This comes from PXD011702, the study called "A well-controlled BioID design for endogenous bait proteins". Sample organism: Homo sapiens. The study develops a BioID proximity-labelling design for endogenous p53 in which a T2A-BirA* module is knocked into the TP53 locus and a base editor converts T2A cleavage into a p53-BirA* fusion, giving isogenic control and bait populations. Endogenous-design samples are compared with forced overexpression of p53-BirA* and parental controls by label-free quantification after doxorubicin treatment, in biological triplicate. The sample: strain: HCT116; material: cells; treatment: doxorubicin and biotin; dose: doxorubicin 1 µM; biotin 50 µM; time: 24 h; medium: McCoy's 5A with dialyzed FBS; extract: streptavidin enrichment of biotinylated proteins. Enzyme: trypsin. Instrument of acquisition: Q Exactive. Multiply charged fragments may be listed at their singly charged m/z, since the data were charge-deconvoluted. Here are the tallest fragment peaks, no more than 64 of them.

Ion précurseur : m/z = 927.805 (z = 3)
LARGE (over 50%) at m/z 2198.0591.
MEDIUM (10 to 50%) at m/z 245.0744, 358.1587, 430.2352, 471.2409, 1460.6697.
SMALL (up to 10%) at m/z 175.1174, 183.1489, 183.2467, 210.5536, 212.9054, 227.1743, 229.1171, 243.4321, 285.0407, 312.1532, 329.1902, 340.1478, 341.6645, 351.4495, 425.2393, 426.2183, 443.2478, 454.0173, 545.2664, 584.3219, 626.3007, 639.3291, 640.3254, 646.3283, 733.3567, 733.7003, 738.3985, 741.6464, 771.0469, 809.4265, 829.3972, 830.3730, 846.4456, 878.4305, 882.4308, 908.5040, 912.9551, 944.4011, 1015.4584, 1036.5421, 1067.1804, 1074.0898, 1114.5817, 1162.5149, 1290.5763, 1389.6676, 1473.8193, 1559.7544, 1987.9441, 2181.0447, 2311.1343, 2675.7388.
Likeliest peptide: EDLLLPIYHQVAVQFADFHDTPGR [very strong]
PTMs: none
Molecular formula: C128H189N33O37
Bonds covered: 19 of 23
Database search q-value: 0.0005
Protein match: Acetyl-CoA carboxylase 2 (ACACB, O00763)
Location: 2283-2306
Species: Homo sapiens
Precursor neutral mass: 2780.393 Da
Residues whose order the peaks leave open: E1-D2, P6-I7, H9-Q10, P22-G23
Explained peaks: {"2198.0591": "y19", "358.1587": "b3", "471.2409": "b4", "1460.6697": "y13", "430.2352": "y4", "245.0744": "b2", "1559.7544": "y14", "1162.5149": "y10", "2311.1343": "y20", "2181.0447": "y19-17", "1987.9441": "y17", "545.2664": "y5", "1015.4584": "y9", "829.3972": "y7", "340.1478": "b3-18", "1389.6676": "y12", "1290.5763": "y11", "584.3219": "b5", "846.4456": "y22(3+)", "1473.8193": "b13-18", "229.1171": "int. DL", "912.9551": "y16(2+)", "227.1743": "int. LL", "341.6645": "y6(2+)", "944.4011": "y8", "443.2478": "a4", "329.1902": "y3", "175.1174": "y1"}